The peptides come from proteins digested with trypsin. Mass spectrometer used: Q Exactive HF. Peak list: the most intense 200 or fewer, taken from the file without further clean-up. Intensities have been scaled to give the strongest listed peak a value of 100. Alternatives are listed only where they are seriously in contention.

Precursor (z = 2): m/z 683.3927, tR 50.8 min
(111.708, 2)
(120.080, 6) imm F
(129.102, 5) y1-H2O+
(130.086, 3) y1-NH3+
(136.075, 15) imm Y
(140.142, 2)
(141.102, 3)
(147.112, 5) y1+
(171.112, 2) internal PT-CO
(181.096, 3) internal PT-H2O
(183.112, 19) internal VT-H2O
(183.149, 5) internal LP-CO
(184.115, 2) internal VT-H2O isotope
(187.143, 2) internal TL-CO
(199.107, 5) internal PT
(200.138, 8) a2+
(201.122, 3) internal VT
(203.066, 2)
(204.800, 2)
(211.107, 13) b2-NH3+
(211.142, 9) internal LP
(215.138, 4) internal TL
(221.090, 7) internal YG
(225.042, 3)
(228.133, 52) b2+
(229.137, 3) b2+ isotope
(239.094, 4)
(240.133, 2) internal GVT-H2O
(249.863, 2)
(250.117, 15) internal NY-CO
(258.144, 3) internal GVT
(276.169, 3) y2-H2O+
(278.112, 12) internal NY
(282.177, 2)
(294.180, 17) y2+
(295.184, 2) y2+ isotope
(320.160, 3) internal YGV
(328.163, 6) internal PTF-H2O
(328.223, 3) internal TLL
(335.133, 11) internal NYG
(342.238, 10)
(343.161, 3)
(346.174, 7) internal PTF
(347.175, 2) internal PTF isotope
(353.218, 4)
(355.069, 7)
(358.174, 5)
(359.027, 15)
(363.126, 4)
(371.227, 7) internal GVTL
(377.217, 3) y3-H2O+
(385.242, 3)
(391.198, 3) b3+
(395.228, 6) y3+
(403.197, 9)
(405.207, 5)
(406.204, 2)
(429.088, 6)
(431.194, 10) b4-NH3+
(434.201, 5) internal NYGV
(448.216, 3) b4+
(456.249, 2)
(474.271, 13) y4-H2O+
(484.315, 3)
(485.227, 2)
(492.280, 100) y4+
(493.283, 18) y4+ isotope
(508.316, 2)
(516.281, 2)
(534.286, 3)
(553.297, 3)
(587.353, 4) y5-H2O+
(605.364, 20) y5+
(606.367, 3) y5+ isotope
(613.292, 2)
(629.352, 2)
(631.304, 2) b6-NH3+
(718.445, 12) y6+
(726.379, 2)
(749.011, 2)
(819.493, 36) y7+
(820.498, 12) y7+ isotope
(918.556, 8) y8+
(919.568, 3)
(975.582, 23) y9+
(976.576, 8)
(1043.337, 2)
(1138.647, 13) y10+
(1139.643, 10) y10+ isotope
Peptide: INYGVTLLPTFK
Confidence: 0.99
Modifications: none
Precursor mass error: +0.3 ppm
Explained intensity: 81%
Backbone bonds with an ion: 10 of 11
Stretches of unproven order: I1-N2